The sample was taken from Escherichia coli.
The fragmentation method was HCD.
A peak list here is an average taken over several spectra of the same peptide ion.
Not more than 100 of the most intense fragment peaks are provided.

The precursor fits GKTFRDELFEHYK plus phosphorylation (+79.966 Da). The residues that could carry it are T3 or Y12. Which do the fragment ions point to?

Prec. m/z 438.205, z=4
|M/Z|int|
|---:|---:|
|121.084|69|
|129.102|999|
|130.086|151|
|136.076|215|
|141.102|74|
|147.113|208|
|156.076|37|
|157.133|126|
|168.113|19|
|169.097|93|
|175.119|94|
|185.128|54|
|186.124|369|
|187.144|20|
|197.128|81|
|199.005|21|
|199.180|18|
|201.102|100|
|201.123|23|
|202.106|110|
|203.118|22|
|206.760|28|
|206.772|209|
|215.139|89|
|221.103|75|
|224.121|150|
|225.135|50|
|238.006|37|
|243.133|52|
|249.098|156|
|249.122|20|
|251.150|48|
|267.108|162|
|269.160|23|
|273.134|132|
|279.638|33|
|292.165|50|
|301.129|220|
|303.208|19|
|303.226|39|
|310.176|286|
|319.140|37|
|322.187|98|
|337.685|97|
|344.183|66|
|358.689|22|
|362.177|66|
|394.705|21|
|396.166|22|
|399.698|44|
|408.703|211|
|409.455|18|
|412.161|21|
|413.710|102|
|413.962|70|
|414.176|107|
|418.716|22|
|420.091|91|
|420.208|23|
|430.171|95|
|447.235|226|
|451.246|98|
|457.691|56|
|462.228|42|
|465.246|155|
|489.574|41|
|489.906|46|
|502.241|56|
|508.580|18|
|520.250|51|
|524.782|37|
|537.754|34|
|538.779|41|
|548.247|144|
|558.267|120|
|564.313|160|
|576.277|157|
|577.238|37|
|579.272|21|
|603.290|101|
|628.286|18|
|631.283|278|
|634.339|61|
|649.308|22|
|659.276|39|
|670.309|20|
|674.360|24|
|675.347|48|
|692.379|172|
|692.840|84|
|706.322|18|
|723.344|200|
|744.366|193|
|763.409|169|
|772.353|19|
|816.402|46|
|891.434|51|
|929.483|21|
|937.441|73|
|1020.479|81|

The fragment evidence, y2 at 310.176, y3 at 447.235 and y4 at 576.277, agrees with T3 but not with Y12. Assigned site T3: GKT[Phospho]FRDELFEHYK.

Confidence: 0.99
Fragment assignments: y1-H2O at 129.10; y1-NH3 at 130.09; imm Y at 136.08; y1 at 147.11; b2-H2O at 168.11; b2-NH3 at 169.10; b2 at 186.12; y3²⁺ at 224.12; b3-H3PO4 at 269.16; y4-H2O²⁺ at 279.64; y2-H2O at 292.17; y2 at 310.18; b6-H3PO4²⁺ at 344.18; y5²⁺ at 362.18; int(FEH-H2O) at 396.17; b7-H3PO4²⁺ at 408.70; int(EHY-H2O) at 412.16; precursor-H3PO4⁴⁺ at 413.71; precursor-H3PO4⁴⁺ iso1 at 413.96; int(FEH) at 414.18; y6²⁺ at 418.72; int(EHY) at 430.17; y3 at 447.24; b7²⁺ at 457.69; b8-H3PO4²⁺ at 465.25; b9-H3PO4²⁺ at 538.78; int(FRDE) at 548.25; y4-H2O at 558.27; y4 at 576.28; int(FEHY) at 577.24; b5 at 670.31; y5-NH3 at 706.32; y5 at 723.34; b7-H3PO4 at 816.40; b8-H3PO4 at 929.48